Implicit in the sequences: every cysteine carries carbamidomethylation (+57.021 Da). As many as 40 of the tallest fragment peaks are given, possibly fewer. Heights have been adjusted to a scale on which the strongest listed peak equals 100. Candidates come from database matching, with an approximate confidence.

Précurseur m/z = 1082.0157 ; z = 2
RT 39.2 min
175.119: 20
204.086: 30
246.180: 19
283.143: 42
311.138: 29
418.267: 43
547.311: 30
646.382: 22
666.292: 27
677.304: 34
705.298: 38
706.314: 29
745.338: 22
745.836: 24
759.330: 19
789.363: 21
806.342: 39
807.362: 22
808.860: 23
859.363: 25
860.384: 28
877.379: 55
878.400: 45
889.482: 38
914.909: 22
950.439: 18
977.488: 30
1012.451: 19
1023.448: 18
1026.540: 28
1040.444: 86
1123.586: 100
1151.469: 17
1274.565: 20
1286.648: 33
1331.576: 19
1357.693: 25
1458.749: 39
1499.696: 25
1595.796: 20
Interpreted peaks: y2 +VK 246.180, y4 +TA 418.267, y5 +E 547.311, y6 +V 646.382, y8 +GW 889.482, y9 +H 1026.540, y10 +P 1123.586, y11 +Y 1286.648, y12 +A 1357.693, y13 +T 1458.749, y14 +H 1595.796, b2 +YF 311.138, b6 705.298, b7 +T 806.342, b8 +A 877.379, b9 +Y 1040.444, b11 +PH 1274.565, b12 +G 1331.576, b12^2 666.292, b13^2 +W 759.330, b14^2 +V 808.860, b8-18 859.363, b16-18^2 914.909, b17-18^2 950.439, a2 283.143, a6 677.304, a9 1012.451
Matches: {"YFAGEHTAYPHGWVETAVK": "99%"}
PTMs: none | Formula: C102H139N25O28 | Calculated monoisotopic mass: 2162.0221 Da | Mass error: -2.4 ppm | Backbone bonds with an ion: 13 of 18 | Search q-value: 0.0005 | Neutral mass: 2162.017 Da | Termini: one end was not made by the enzyme | Residues whose order the peaks leave open: Y1-F2, A3-E5, T16-A17, V18-K19

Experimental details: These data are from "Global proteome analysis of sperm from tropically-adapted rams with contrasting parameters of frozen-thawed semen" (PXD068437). Sampled organism(s): Ovis aries. The sample: strain: hair sheep. Peptides were produced with trypsin as the protease. Acquisition instrument: Q Exactive Plus.